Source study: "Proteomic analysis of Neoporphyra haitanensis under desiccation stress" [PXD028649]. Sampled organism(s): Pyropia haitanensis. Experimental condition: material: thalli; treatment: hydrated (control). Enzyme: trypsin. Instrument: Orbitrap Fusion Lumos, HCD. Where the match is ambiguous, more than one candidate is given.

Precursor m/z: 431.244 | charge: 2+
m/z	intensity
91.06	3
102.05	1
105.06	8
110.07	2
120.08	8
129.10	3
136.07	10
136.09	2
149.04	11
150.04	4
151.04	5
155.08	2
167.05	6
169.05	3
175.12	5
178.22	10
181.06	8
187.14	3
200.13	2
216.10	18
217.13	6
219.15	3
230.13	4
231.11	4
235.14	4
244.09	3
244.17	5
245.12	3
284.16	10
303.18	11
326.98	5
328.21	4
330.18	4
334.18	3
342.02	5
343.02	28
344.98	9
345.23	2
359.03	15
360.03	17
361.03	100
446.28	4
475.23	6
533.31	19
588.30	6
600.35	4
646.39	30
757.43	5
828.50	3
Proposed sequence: SQLSTLGR (confidence 95%)
Elemental formula: C35H64N12O13; Theoretical neutral mass: 860.4716 Da; Residues whose order the peaks leave open: S1-Q2, L6-G7
Peak assignments:
mz,ion
175.12,y1
216.10,b2
345.23,y3
446.28,y4
533.31,y5
646.39,y6
757.43,y7-NH3